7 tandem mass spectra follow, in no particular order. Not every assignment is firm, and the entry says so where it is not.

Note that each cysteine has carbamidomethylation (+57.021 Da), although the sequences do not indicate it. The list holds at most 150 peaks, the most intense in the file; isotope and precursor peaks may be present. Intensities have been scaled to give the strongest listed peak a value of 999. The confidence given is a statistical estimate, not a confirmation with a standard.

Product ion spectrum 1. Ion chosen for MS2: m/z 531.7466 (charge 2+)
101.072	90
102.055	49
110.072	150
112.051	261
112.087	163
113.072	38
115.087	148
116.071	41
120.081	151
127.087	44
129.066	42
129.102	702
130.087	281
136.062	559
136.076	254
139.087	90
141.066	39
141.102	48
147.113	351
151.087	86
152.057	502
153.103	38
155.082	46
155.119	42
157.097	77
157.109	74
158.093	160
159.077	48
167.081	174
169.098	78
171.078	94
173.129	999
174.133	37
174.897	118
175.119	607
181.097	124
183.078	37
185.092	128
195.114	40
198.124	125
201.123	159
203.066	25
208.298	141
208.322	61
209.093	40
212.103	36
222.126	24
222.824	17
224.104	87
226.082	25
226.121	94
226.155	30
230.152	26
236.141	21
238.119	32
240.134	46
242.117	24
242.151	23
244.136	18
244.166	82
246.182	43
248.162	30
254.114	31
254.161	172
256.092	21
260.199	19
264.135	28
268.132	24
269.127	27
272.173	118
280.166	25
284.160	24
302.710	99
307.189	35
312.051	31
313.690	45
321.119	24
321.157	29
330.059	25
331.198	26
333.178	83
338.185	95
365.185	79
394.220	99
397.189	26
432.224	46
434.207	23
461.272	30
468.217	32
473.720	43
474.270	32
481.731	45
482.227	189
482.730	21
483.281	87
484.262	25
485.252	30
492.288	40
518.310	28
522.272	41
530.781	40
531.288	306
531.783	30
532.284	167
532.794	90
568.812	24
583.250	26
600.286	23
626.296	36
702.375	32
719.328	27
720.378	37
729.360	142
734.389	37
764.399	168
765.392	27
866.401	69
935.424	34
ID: no confident match
Neutral mass: 1061.479 Da

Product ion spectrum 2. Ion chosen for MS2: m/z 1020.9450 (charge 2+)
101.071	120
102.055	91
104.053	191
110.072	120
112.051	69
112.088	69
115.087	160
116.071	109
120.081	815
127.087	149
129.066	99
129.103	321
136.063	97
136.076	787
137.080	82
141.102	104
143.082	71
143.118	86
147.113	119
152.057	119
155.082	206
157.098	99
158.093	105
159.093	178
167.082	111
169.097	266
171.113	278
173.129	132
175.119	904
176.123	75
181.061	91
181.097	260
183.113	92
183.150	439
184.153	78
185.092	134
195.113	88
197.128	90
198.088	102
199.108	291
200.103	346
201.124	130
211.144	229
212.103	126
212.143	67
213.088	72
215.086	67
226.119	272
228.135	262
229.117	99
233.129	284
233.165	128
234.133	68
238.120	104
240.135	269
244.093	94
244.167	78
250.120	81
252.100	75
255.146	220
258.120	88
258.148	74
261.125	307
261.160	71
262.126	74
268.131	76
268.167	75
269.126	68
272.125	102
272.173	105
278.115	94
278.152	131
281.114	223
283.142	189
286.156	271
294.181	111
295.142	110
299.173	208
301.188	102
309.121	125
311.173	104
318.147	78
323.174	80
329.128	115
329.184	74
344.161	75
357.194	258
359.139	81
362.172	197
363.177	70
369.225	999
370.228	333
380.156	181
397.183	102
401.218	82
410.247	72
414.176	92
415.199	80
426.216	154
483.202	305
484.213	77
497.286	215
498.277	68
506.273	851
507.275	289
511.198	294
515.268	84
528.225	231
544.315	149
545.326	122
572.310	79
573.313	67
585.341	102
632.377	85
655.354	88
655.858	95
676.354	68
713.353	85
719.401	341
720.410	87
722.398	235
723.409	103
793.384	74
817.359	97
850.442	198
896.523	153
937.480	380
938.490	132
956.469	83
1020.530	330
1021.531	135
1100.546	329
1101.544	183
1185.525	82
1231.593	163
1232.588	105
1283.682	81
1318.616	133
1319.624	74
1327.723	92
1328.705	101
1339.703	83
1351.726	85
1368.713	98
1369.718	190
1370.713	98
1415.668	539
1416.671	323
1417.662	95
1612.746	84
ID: not identified
Neutral mass: 2039.875 Da

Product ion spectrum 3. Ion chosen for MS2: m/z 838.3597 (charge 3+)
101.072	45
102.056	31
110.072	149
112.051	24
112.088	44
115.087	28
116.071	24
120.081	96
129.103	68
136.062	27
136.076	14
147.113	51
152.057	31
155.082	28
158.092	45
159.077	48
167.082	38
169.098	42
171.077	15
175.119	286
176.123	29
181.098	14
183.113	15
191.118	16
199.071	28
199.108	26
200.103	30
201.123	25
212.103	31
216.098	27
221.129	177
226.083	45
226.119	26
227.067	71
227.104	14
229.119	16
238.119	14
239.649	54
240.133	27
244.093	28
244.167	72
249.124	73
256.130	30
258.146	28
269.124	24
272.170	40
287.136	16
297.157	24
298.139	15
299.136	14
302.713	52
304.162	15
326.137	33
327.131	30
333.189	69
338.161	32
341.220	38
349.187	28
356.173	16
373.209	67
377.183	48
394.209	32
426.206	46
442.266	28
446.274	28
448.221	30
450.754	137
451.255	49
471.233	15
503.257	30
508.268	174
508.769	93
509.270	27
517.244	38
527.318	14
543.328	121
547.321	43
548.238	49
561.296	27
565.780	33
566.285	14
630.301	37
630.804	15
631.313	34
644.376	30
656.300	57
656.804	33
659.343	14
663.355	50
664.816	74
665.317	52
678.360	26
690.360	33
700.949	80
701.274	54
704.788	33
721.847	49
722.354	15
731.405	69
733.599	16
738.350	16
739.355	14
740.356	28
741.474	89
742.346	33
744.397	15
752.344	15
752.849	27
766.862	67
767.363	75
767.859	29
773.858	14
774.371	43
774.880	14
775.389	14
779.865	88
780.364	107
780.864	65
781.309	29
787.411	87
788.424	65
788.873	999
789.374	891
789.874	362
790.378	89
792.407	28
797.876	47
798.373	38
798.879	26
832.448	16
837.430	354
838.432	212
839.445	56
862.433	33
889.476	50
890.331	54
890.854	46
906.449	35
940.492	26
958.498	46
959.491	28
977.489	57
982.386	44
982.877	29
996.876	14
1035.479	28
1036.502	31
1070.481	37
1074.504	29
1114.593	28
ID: no reliable match
Neutral mass: 2512.057 Da

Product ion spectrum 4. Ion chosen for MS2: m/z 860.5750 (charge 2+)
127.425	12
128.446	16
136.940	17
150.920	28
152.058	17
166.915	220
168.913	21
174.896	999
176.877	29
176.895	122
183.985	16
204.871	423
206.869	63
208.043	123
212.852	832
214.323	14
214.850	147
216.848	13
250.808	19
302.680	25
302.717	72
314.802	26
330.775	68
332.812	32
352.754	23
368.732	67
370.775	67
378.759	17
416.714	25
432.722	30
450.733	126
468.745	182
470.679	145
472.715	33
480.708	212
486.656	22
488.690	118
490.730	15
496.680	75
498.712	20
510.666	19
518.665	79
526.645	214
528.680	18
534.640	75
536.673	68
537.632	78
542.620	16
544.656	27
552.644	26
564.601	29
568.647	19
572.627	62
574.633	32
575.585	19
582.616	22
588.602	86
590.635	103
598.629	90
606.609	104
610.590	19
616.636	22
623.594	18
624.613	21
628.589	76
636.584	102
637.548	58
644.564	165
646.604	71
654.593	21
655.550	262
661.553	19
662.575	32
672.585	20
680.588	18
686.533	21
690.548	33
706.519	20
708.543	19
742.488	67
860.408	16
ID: none found
Neutral mass: 1719.135 Da

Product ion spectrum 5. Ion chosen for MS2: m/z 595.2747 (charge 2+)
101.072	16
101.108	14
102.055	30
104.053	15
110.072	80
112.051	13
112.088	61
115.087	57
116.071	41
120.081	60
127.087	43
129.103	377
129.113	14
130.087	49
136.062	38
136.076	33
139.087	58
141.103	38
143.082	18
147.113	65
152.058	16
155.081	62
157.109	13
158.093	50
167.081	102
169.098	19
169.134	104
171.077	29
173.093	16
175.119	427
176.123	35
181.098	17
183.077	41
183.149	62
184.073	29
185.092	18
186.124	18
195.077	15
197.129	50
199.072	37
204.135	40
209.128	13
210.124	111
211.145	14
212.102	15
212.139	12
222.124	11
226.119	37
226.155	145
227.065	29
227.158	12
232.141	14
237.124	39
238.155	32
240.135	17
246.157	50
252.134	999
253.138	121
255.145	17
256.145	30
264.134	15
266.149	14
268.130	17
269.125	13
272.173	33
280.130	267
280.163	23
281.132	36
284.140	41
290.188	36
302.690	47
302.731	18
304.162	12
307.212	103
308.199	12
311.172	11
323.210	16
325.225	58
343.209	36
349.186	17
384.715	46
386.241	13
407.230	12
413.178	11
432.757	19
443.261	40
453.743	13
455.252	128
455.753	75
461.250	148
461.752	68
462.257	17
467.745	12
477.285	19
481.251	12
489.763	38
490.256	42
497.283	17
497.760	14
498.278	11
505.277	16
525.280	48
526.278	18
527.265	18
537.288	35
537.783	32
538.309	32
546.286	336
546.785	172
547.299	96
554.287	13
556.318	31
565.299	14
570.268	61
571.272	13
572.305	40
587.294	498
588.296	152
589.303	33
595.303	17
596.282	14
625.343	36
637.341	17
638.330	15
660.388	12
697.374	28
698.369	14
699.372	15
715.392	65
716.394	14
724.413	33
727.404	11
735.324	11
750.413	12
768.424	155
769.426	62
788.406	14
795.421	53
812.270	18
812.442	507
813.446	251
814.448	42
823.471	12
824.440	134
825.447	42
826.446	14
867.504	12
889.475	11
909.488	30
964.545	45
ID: (ac)-AS(ph)PPKPWER
How sure: 0.99
Alternatives: none found
Protein: Peroxisomal membrane protein PEX13 (pex13, Q7SG02)
Organism: Neurospora crassa
Neutral mass: 1188.535 Da
Residues the ladder does not order: A1-S2, P6-W7
Fragment annotation:
y1 175.119
y2 304.162
y4 587.294
y5 715.392
y6 812.442
y7 909.488
y7^2+ 455.252
y1-H2O 157.109
y1-NH3 158.093
y4-NH3 570.268
y5-H2O 697.374
y6-NH3 795.421
y8-H3PO4^2+ 489.763
b2-H3PO4 183.077
b3-H3PO4 280.130
b5-H3PO4 505.277
b7-H3PO4 788.406
prec-H3PO4^2+ 546.286
internal PPK 323.210
internal PKPWE 638.330
imm K 101.108
imm E 102.055
imm R-NH3 112.088
imm R 129.113
y1 iso1 176.123
b3-H3PO4 iso1 281.132
y7^2+ iso1 455.753
prec-H3PO4^2+ iso1 546.785
y4-NH3 iso1 571.272
y4 iso1 588.296
y4 iso2 589.303
y5 iso1 716.394
y6 iso1 813.446
y6 iso2 814.448

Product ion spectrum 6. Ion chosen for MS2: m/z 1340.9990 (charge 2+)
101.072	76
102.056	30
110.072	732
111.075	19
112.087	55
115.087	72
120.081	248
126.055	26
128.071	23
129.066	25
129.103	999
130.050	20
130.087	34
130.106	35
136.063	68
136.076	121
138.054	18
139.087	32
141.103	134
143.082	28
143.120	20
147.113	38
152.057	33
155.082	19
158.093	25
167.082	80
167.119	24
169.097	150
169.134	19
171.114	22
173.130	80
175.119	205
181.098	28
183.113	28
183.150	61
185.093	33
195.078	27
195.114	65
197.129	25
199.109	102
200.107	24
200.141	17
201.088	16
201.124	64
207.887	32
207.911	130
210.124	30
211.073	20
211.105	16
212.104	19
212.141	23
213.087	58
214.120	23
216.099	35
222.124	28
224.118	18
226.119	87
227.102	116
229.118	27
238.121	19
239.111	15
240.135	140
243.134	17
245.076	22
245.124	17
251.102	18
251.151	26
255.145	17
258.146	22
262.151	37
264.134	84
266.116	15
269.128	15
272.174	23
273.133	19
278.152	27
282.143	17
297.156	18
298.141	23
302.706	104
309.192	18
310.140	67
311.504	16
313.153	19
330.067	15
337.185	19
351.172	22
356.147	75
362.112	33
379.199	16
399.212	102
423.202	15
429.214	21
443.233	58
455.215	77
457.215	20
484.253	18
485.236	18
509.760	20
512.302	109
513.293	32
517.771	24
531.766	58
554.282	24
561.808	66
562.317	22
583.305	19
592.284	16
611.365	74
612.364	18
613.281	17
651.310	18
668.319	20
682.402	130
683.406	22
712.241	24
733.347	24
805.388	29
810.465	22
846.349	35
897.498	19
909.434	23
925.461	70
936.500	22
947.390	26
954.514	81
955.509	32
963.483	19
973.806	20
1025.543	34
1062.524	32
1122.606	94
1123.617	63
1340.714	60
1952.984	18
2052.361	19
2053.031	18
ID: unknown
Neutral mass: 2679.983 Da

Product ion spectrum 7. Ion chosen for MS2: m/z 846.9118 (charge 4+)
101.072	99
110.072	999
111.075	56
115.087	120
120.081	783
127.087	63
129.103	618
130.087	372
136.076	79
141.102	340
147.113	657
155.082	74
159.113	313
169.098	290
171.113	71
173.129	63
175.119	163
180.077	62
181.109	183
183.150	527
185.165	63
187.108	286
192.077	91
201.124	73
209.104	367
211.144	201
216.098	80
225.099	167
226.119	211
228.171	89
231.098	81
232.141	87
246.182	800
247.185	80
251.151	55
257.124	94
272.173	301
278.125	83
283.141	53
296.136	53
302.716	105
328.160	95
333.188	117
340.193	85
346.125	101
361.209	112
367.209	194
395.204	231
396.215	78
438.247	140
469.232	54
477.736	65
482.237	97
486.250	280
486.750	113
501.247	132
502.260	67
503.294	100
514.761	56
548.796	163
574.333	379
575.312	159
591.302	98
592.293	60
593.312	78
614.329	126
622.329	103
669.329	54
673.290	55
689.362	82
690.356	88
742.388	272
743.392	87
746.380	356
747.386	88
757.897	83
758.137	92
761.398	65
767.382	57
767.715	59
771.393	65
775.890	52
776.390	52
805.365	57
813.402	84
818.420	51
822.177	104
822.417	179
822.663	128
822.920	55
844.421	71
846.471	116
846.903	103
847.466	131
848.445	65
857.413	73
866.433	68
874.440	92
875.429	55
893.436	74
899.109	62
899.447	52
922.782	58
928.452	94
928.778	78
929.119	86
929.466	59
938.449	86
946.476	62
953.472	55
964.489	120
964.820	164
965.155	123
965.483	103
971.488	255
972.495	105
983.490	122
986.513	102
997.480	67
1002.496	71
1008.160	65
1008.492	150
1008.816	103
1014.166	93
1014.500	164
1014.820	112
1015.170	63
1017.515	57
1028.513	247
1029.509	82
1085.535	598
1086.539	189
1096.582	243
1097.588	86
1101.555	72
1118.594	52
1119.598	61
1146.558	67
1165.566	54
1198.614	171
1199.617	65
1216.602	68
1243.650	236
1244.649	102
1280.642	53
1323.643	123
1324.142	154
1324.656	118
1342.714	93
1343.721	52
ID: SVAHSQT(ph)EAGSLIAERPRPESNPQAVTEDVK as its M+1 isotope
How sure: 0.90
Alternatives: none found
Neutral mass: 3383.618 Da (M+1 peak)
Residues the ladder does not order: S1-V2, A3-H4, Q6-N22, P23-Q24, T27-E28
Fragment annotation:
y1 147.113
y2 246.182
y3 361.209
y3^2+ 181.109
y5 591.302
y6 690.356
y7 761.398
y9 986.513
b2 187.108
b4 395.204
b5 482.237
b28^3+ 1008.492
y1-H2O 129.103
y1-NH3 130.087
y2-H2O 228.171
b2-H2O 169.098
b6-H2O 592.293
a2 159.113
a4 367.209
prec-H3PO4^4+ 822.177
internal AGS 216.098
internal AHS-H2O 278.125
internal AHS 296.136
internal TED 346.125
imm Q 101.072
imm H 110.072
imm H iso1 111.075
y2 iso1 247.185

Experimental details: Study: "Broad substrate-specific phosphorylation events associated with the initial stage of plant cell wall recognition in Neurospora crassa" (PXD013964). organism=Neurospora crassa. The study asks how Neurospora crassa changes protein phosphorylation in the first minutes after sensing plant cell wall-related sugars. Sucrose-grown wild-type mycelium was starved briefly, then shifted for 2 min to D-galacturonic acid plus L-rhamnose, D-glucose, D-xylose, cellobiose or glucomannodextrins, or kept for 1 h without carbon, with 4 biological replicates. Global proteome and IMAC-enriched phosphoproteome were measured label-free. Protease used: trypsin. MS/MS acquired on Q Exactive.